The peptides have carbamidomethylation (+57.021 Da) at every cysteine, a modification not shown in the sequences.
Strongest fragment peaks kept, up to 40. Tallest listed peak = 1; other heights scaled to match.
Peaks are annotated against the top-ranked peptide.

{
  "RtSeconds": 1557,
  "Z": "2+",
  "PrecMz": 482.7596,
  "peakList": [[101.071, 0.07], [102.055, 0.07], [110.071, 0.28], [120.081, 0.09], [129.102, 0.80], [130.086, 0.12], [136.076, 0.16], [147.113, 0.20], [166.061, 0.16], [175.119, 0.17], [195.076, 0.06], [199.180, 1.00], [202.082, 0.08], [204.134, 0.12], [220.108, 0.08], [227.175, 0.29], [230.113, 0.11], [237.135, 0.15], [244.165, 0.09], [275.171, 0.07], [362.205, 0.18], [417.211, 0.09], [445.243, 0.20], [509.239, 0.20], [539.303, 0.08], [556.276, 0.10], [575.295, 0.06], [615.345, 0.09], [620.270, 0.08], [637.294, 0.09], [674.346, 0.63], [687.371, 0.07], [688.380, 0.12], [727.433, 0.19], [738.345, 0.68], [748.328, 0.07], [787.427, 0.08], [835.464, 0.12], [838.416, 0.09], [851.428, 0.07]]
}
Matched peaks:
immonium Q: 101.071
y1-H2O+: 129.102
y1-NH3+: 130.086
y1+: 147.113
a2+: 199.180
y2+: 204.134
b2+: 227.175
int. TQ: 230.113
y3+: 275.171
y4+: 362.205
y8-H2O++: 417.211
y5-CH4SO+: 445.243
y5+: 509.239
y6-NH3+: 620.270
y6+: 637.294
y7-CH4SO+: 674.346
y7+: 738.345
y8-CH4SO+: 787.427
y8+: 851.428
Match: LLTQM[Oxidation]SAGK, very high
Modified residues: oxidation on M5
Cleavages seen: 8 of 8
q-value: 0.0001
Organism: Homo sapiens
Residues whose order the peaks leave open: none

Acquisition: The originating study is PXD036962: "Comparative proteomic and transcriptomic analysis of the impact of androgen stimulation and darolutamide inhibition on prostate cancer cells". Taxon: Homo sapiens. Sample details: strain: VCaP; material: prostate cancer cell line. Enzymatic digestion was performed using trypsin. Instrument: Q Exactive Plus (fragmentation by HCD).